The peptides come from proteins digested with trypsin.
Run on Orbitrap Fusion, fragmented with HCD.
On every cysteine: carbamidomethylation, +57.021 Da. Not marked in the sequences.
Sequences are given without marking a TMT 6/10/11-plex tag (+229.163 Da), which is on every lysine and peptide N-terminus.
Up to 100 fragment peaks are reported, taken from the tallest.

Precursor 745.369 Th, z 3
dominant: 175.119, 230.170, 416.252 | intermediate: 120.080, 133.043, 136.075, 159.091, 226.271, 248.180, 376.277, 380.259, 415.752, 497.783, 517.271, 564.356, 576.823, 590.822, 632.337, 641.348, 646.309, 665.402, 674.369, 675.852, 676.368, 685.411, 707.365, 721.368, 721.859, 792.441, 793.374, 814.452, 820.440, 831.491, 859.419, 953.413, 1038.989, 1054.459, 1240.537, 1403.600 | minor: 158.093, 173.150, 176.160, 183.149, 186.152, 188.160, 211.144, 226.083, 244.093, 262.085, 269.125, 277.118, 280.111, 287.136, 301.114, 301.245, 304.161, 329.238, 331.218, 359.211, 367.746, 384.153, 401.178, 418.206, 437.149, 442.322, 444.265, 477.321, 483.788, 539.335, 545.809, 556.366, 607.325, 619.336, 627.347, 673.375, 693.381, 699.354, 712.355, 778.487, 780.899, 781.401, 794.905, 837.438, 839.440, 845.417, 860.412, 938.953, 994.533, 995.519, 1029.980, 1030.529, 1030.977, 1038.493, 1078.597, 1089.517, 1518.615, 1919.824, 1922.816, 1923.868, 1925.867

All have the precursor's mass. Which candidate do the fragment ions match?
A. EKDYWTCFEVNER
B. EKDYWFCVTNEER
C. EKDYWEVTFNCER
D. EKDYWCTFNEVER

EKDYWTCFEVNER, listed as A.

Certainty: secure, 99%
Assignments:
mz,ion
120.080,imm(F)
133.043,imm(C(cam))
136.075,imm(Y)
158.093,y1-NH3
159.091,imm(W)
175.119,y1
226.083,internal NE-H2O
230.170,cleaved tag
244.093,internal NE
262.085,internal TC
277.118,internal FE
287.136,y2-NH3
304.161,y2
331.218,a1
359.211,b1
401.178,y3-NH3
416.252,b3++
418.206,y3
437.149,internal CFE
497.783,b4++
517.271,y4
590.822,b5++
632.337,b6-H2O++
641.348,b6++
646.309,y5
712.355,b7-H2O++
721.368,b7++
793.374,y6
794.905,b8++
831.491,b3
859.419,b9++
953.413,y7
1054.459,y8
1240.537,y9
1403.600,y10
1518.615,y11